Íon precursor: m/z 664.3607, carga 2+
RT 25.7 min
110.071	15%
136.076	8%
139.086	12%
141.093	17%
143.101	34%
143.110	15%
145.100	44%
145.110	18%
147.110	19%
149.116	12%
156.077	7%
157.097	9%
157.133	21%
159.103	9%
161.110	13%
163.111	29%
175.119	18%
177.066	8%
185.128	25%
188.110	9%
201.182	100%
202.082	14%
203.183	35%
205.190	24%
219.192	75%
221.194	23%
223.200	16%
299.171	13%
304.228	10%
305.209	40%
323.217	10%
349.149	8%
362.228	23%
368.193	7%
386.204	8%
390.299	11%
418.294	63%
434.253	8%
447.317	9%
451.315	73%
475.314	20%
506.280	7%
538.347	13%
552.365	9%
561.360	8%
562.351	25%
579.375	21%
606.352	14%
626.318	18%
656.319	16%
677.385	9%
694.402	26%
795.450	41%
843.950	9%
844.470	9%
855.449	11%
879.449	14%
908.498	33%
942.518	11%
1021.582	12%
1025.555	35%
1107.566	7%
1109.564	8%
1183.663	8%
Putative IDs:
1. LANSFTDQK(+304.21): 99%
Modifications: an iTRAQ 8-plex tag on K9; Calculated mass: 1326.7086 Da; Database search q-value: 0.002; Observed mass: 1326.707 Da; Residues the ladder does not order: L1-A2
Fragment assignments:
  451.315 y1
  795.450 y4
  694.402 y3
  185.128 b2
  562.351 y2-NH3
  157.133 a2
  579.375 y2
  299.171 b3
  942.518 y5
  349.149 internal NSF
  386.204 b4
  368.193 b4-H2O

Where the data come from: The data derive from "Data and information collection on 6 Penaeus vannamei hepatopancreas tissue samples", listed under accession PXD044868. Origin (species): Penaeus vannamei. Experimental condition: material: hepatopancreas; treatment: white spot syndrome virus infection; time: 12 h post infection. Cleavage enzyme: trypsin. These spectra were measured on Q Exactive HF.